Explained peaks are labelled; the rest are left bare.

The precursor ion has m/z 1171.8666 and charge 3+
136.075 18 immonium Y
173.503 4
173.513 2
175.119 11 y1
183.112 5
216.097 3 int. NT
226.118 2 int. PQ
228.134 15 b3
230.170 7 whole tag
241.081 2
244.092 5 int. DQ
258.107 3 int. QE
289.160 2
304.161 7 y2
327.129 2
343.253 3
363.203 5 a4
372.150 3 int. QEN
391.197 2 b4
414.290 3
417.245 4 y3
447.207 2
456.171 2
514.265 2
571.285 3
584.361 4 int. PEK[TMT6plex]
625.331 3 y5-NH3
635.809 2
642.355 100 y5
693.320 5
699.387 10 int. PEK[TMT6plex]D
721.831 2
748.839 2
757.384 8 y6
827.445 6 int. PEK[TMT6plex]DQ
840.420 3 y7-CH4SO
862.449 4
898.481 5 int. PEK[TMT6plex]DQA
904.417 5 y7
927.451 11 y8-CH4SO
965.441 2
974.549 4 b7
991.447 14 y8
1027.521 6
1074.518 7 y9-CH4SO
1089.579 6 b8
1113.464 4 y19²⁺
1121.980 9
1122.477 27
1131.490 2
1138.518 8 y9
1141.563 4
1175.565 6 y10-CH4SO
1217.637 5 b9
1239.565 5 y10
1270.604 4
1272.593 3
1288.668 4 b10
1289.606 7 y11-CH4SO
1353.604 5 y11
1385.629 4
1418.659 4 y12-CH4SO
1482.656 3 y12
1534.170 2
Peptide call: AGVYPEK[TMT6plex]DQAENEDGAQENTFSM[Oxidation]DPQLER
Match probability: 99%
Also possible: n/a
Modified residues: a TMT 6/10/11-plex tag on K7 and oxidation on M23
Chemical formula: C144[13C]4H226N39[15N]O57S
Theoretical neutral mass: 3512.5841 Da
Precursor error: -1.7 ppm
Backbone bonds with an ion: 17 of 28
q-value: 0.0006
From protein: Dynamin-2 (DNM2, P50570)

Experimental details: Source species: Homo sapiens. Conditions of this sample: material: pituitary tumour tissue; clinical group: non-functioning pituitary tumour; extract: TiO2 phosphopeptide enrichment; tmt channels: non-invasive/non-recurrent (126), invasive (127, 129), recurrent (130); fraction: bRPLC fraction 2. The proteins were cleaved with trypsin. The mass spectrometer used was LTQ Orbitrap, with HCD as the fragmentation method.